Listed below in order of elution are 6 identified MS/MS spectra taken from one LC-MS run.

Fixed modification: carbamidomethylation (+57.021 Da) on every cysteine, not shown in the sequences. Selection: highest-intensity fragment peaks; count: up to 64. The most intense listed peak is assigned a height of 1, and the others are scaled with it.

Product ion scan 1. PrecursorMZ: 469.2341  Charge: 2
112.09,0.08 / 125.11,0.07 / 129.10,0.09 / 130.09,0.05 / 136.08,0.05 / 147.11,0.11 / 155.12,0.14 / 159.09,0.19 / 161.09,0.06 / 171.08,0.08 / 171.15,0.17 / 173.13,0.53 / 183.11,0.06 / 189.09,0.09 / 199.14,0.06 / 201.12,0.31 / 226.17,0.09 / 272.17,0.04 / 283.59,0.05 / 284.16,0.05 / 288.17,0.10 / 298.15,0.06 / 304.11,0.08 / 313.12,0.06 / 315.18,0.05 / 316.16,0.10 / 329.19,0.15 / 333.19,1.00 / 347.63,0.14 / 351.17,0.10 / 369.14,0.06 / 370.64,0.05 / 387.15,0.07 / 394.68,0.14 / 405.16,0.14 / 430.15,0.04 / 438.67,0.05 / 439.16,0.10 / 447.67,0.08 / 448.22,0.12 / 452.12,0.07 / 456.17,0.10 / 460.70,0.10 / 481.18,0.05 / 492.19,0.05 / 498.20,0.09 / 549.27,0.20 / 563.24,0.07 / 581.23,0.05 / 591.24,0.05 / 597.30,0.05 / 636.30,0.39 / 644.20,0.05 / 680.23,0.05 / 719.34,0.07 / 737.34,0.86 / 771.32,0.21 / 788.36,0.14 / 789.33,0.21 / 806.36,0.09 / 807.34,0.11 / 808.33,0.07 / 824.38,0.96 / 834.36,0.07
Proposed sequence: LSTSTDWK [almost certain]
Calculated monoisotopic mass: 936.4553 Da; Share of listed intensity explained: 62%; Bonds covered: 7 of 7; Protein's organism: Homo sapiens
What each peak is: y1-H2O 129.10 | y1-NH3 130.09 | y1 147.11 | immonium W 159.09 | int ST-CO 161.09 | int ST-H2O 171.08 | a2 173.13 | b2-H2O 183.11 | int ST 189.09 | b2 201.12 | b3-H2O 284.16 | int STD 304.11 | y2-H2O 315.18 | y2-NH3 316.16 | y2 333.19 | int TSTD 405.16 | y3 448.22 | y4 549.27 | y5 636.30 | y6-H2O 719.34 | y6 737.34 | y7-H2O 806.36 | y7 824.38

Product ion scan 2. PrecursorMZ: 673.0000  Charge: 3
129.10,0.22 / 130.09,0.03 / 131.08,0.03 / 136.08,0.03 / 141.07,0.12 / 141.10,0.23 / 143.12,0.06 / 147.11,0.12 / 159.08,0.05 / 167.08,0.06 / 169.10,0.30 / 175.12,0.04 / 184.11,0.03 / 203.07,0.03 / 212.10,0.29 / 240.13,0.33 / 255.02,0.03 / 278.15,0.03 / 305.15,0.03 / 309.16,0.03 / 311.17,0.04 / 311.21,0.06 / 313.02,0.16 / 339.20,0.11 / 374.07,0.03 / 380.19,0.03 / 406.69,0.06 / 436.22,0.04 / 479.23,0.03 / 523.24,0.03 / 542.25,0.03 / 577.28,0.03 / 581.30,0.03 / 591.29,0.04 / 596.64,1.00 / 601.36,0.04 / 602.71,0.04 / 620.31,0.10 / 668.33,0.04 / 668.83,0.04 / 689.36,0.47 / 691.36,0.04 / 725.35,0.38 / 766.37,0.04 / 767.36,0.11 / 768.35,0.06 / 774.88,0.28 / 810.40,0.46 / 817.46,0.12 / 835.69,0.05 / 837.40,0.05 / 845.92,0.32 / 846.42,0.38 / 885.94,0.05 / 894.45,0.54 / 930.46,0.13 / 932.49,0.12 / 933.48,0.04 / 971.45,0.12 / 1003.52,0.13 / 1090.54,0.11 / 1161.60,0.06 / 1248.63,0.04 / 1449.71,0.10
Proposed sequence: ASAPAAVNSSASADKPLSNMK [highly likely]
Calculated monoisotopic mass: 2015.9946 Da; Share of listed intensity explained: 81%; Bonds covered: 17 of 20; Protein's organism: Homo sapiens
What each peak is: y1-H2O 129.10 | y1-NH3 130.09 | a2 131.08 | b2-H2O 141.07 | int AP-CO 141.10 | y1 147.11 | b2 159.08 | int AP 169.10 | b3-H2O 212.10 | int APA 240.13 | y2 278.15 | b4-H2O 309.16 | int APAA 311.17 | int PAAV 339.20 | b5-H2O 380.19 | y4 479.23 | y11²⁺ 581.30 | y18³⁺ 596.64 | y13²⁺ 668.33 | y6 689.36 | y14²⁺ 725.35 | y15-NH3²⁺ 766.37 | y15²⁺ 774.88 | y16²⁺ 810.40 | y7 817.46 | y17-NH3²⁺ 837.40 | y17²⁺ 845.92 | y17²⁺ isotope 846.42 | y18-NH3²⁺ 885.94 | y18²⁺ 894.45 | y8 932.49 | y9 1003.52 | y10 1090.54 | y11 1161.60 | y12 1248.63 | y14 1449.71

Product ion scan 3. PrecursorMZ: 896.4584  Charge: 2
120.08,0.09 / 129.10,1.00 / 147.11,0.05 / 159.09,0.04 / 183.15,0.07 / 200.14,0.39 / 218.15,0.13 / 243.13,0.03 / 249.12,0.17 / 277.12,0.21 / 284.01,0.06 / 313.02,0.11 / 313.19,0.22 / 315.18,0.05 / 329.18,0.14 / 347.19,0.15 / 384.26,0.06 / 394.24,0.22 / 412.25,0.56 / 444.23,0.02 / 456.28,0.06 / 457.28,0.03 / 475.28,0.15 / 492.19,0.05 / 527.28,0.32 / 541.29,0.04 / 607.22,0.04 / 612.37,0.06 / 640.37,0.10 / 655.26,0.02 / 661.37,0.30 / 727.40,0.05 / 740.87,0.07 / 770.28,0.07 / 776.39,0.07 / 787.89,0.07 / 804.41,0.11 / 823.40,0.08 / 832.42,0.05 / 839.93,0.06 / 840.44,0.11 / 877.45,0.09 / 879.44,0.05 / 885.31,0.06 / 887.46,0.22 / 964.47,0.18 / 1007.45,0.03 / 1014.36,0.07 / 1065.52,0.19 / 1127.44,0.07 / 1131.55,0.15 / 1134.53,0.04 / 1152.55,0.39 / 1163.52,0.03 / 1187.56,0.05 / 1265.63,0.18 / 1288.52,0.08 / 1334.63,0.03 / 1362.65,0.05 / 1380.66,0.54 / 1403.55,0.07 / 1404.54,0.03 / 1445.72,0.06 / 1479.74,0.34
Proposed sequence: (ac)-AAKVDLSTSTDWKEAK [almost certain]
Calculated monoisotopic mass: 1790.9050 Da; Share of listed intensity explained: 80%; Bonds covered: 14 of 15; Protein's organism: Homo sapiens
What each peak is: y1-H2O 129.10 | y1 147.11 | immonium W 159.09 | y2-H2O 200.14 | y2 218.15 | b3 313.19 | int WK 315.18 | y3-H2O 329.18 | y3 347.19 | a4 384.26 | b4-H2O 394.24 | b4 412.25 | int KVDL 456.28 | y4-H2O 457.28 | y4 475.28 | b5 527.28 | a6 612.37 | b6 640.37 | y5 661.37 | b7 727.40 | y6 776.39 | b14²⁺ 787.89 | y14²⁺ 804.41 | b15²⁺ 823.40 | y15²⁺ 839.93 | y15²⁺ isotope 840.44 | precursor-H2O²⁺ 887.46 | y8 964.47 | y9 1065.52 | b11 1131.55 | y10-H2O 1134.53 | y10 1152.55 | y11 1265.63 | y12-H2O 1362.65 | y12 1380.66 | b13 1445.72 | y13 1479.74

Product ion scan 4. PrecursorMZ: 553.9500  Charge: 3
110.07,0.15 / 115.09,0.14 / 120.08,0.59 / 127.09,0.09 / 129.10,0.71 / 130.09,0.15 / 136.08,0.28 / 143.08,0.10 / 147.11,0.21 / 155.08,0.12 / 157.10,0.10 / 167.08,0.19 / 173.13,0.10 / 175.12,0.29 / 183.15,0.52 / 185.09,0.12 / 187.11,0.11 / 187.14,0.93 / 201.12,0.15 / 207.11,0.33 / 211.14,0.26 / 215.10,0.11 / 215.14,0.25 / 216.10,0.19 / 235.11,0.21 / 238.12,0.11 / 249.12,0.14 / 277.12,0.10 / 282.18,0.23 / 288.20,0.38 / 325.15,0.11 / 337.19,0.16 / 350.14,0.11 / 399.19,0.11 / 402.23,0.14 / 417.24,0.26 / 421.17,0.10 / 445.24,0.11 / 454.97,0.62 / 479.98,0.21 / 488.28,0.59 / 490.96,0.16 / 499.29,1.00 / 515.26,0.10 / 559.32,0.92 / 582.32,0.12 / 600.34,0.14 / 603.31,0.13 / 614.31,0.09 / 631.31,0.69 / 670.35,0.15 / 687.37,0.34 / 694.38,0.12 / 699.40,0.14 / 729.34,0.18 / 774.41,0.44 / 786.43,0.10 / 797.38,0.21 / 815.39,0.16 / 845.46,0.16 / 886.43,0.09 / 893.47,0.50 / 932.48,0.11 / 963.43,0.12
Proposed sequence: PIAYGEPSASQAAELR [almost certain]
Calculated monoisotopic mass: 1658.8264 Da; Share of listed intensity explained: 40%; Bonds covered: 13 of 15; Protein's organism: Homo sapiens
What each peak is: immonium Y 136.08 | y1 175.12 | a2 183.15 | b2 211.14 | b3 282.18 | y2 288.20 | int YGE 350.14 | y3 417.24 | int AYGE 421.17 | b4 445.24 | y4 488.28 | y10²⁺ 515.26 | y5 559.32 | a6 603.31 | b6 631.31 | y6-NH3 670.35 | y6 687.37 | y7 774.41 | b8-H2O 797.38 | b8 815.39 | b9 886.43 | y9 932.48

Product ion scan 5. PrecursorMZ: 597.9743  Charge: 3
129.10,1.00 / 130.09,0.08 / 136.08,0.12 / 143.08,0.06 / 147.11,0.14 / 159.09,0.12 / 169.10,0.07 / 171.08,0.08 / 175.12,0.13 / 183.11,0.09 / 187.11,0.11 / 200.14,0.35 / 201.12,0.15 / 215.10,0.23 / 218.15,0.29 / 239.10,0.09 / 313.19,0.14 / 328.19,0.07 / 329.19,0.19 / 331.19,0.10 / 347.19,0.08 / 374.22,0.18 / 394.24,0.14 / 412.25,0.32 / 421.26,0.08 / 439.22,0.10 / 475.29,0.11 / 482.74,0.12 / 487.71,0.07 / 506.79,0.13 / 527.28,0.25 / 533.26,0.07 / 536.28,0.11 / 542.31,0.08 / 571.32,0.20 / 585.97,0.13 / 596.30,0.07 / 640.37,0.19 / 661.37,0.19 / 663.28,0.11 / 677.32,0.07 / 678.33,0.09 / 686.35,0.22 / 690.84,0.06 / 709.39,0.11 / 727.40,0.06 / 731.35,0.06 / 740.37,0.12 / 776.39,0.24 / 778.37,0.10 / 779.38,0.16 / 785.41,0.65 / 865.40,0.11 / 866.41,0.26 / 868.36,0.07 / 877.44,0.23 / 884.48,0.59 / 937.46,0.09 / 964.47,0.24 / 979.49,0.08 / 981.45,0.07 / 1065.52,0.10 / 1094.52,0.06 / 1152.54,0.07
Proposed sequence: (ac)-AAKVDLSTSTDWKEAK [almost certain]
Calculated monoisotopic mass: 1790.9050 Da; Share of listed intensity explained: 56%; Bonds covered: 13 of 15; Protein's organism: Homo sapiens
What each peak is: y1-H2O 129.10 | y1-NH3 130.09 | y1 147.11 | immonium W 159.09 | int VD-CO 187.11 | y2-H2O 200.14 | y2-NH3 201.12 | int VD 215.10 | y2 218.15 | b3 313.19 | int VDL 328.19 | y5²⁺ 331.19 | y3 347.19 | b4-H2O 394.24 | b4 412.25 | y7²⁺ 439.22 | y4 475.29 | y8²⁺ 482.74 | b5 527.28 | y9²⁺ 533.26 | b6 640.37 | y5 661.37 | y12²⁺ 690.84 | b7-H2O 709.39 | b7 727.40 | y13²⁺ 740.37 | y6 776.39 | b14-NH3²⁺ 779.38 | y7 877.44 | y8 964.47 | y9 1065.52 | y10 1152.54

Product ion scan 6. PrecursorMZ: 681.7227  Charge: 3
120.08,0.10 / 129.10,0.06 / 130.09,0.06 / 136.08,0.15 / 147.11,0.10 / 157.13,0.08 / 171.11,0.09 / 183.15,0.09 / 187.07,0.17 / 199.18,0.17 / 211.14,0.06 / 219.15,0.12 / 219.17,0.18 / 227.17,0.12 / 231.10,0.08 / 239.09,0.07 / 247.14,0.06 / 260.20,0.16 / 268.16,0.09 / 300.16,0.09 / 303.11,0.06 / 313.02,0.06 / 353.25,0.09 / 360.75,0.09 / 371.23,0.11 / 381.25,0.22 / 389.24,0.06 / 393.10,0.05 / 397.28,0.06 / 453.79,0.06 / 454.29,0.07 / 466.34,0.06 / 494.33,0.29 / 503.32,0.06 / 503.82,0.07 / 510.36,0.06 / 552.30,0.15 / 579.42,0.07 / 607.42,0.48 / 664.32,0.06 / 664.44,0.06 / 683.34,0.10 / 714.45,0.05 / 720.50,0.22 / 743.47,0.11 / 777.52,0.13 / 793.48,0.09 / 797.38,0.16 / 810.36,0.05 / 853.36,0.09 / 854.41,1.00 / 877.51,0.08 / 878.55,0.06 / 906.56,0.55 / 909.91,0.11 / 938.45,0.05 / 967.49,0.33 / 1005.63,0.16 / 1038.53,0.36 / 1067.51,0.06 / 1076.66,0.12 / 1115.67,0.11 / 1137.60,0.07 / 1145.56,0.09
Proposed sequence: PIGLILLGEVALGNMYELK [almost certain]
Calculated monoisotopic mass: 2042.1486 Da; Share of listed intensity explained: 73%; Bonds covered: 17 of 18; Protein's organism: Homo sapiens
What each peak is: y1-H2O 129.10 | y1-NH3 130.09 | immonium Y 136.08 | y1 147.11 | int IG 171.11 | a2 183.15 | int GE 187.07 | int LI-CO 199.18 | b2 211.14 | int LI 227.17 | y2 260.20 | b3 268.16 | int LGE 300.16 | int GNM 303.11 | a4 353.25 | y3-H2O 371.23 | b4 381.25 | y3 389.24 | int IGLI 397.28 | a5 466.34 | b5 494.33 | y4 552.30 | a6 579.42 | b6 607.42 | y5 683.34 | b7 720.50 | b8 777.52 | y6 797.38 | y7 854.41 | b9 906.56 | y8 967.49 | b10 1005.63 | y9 1038.53 | b11 1076.66 | y10 1137.60

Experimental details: Source species: Homo sapiens. The method of fragmentation was HCD.